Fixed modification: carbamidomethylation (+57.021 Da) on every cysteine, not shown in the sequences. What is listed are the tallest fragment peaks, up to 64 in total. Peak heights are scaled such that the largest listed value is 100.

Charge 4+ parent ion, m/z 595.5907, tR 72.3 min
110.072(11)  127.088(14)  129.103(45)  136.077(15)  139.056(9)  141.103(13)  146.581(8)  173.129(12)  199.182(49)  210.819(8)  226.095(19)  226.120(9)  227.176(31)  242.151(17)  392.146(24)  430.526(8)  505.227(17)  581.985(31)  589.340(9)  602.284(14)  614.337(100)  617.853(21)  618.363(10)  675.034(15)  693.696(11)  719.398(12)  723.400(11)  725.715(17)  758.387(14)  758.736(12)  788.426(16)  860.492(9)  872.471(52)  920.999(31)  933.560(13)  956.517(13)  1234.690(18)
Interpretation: LLLQAPPQFHPGFPLKEKYR (prob. 90%)
Mods: none; Explained intensity: 56%; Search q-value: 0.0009; Protein match: Titin (TTN, A0ABM5EUM0); Location: 32695-32714; Precursor neutral mass: 2378.334 Da; Order not fixed by the main ion series: L3-Q4, P7-H10, P11-F13, P14-R20
Marked peaks: 933.56 is y7 | 1234.69 is y10 | 617.85 is y10++ | 872.47 is y14++ | 581.99 is y14+++ | 921.00 is y15++ | 614.34 is y15+++ | 956.52 is y16++ | 227.18 is b2 | 199.18 is a2 | 226.12 is int. PQ | 242.15 is int. LQ | 110.07 is H immonium | 136.08 is Y immonium

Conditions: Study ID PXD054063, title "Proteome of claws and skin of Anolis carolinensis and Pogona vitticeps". Species in the dataset: Anolis carolinensis and Pogona vitticeps. The digest was prepared with trypsin. How were the spectra acquired? On Orbitrap Exploris 480, using HCD.